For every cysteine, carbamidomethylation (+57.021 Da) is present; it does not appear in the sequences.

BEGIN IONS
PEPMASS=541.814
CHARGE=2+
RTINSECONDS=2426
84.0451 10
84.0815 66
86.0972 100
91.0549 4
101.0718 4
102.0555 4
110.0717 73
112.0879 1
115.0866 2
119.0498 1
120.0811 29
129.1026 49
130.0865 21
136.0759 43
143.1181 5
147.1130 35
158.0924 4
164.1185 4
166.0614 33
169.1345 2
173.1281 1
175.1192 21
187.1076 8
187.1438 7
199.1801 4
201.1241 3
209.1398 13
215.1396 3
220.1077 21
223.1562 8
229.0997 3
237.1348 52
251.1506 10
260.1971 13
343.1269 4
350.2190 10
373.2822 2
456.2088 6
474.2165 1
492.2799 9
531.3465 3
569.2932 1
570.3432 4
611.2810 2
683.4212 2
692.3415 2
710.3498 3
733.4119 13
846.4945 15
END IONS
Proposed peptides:
* VHLSDGTILK, probability 99%
Molecular formula: C48H83N13O15
Intensity explained: 69%
Bonds covered: 7 of 9
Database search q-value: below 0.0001
Precursor neutral mass: 1081.613 Da
Labelled peaks: 84.0815 immonium K-NH3, 86.0972 immonium L/I, 110.0717 immonium H, 129.1026 y1-H2O, 130.0865 y1-NH3, 147.1130 y1, 173.1281 int LS-CO, 187.1438 int TI-CO, 201.1241 int LS, 209.1398 a2, 215.1396 int TI, 223.1562 int HL-CO, 237.1348 b2, 251.1506 int HL, 260.1971 y2, 350.2190 b3, 373.2822 y3, 492.2799 y9++, 531.3465 y5, 692.3415 b7-H2O, 710.3498 b7, 733.4119 y7, 846.4945 y8

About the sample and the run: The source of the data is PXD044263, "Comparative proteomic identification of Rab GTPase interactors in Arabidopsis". Taxon: Arabidopsis thaliana. The digesting enzyme was trypsin. Instrument | Q Exactive.